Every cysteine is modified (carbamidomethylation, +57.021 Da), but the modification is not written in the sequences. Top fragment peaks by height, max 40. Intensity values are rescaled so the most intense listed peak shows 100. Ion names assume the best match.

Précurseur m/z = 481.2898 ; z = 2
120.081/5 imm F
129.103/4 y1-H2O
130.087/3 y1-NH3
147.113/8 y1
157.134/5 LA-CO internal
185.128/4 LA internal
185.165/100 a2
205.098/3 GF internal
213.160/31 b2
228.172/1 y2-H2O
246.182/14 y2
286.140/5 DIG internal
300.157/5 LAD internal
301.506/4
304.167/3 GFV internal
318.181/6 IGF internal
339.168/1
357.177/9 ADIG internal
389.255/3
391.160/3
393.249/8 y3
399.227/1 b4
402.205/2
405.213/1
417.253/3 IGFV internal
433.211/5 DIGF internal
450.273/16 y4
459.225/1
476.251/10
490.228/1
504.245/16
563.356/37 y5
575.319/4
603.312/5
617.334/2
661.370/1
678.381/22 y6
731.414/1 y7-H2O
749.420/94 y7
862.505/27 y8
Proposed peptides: {"VLADIGFVK": "99%"}
Modifications: none; Chemical formula: C46H76N10O12; Calculated monoisotopic mass: 960.5644 Da; Precursor mass error: +0.7 ppm; Intensity explained: 88%; Cleavages seen: 8 of 8; Observed mass: 960.565 Da

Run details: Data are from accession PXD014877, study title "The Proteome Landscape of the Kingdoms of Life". Experimental condition: organism: Gallus gallus; fraction: high-pH fraction 7. Cleaved with trypsin. Acquisition: HCD on Q Exactive.